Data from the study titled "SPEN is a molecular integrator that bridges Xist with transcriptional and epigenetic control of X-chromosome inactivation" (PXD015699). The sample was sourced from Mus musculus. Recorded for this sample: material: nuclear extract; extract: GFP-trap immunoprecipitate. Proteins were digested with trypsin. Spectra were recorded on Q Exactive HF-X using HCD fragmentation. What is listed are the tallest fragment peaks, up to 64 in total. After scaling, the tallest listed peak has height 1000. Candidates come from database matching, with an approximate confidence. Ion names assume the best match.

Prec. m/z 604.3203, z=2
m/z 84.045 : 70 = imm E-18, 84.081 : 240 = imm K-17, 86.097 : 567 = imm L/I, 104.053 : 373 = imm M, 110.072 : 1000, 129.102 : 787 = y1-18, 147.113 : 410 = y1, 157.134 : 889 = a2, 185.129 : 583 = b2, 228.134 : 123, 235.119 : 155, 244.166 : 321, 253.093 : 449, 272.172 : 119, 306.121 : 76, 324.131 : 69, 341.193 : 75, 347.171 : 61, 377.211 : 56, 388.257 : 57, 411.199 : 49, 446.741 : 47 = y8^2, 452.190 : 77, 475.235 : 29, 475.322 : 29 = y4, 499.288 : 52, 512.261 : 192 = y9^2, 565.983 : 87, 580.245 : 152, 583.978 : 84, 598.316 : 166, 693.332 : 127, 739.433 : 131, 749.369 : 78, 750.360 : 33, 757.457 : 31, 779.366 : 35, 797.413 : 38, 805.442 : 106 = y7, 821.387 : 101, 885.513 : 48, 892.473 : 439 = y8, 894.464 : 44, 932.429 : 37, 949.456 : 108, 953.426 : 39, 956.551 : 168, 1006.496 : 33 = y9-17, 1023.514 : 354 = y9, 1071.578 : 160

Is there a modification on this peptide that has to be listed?
None to report.

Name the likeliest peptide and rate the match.
ALMSENSSLKK [high, 98%]

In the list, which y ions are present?
y1, y4, y7, y8 and y9.

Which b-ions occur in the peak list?
b2.

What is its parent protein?
Uveal autoantigen with coiled-coil domains and ankyrin repeats (Uaca, Q8CGB3), residues 845 to 855.